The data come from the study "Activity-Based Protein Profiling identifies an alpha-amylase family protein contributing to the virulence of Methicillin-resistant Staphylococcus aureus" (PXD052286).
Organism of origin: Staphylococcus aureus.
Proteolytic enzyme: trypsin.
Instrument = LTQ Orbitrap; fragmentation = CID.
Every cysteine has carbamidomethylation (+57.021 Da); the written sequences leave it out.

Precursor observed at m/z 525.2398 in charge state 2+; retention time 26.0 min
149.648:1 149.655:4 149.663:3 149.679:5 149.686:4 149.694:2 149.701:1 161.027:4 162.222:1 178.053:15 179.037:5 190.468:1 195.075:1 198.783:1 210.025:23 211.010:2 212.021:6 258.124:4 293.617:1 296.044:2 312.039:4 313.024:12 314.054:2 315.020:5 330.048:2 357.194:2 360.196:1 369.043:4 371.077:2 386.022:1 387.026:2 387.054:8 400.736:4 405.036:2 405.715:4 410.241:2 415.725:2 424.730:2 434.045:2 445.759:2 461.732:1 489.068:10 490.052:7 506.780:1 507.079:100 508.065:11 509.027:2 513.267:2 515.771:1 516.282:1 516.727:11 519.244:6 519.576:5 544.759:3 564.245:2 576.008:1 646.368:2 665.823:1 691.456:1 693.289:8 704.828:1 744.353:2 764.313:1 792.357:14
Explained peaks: 564.25 is y4 | 693.29 is y5 | 792.36 is y6 | 258.12 is b2 | 357.19 is b3 | 516.73 is p-NH3 2+
Possible sequences:
#1 WAVEEMER - high
PTMs: none
Theoretical neutral mass: 1048.4648 Da
Precursor mass error: +0.3 ppm
Explained intensity: 12%
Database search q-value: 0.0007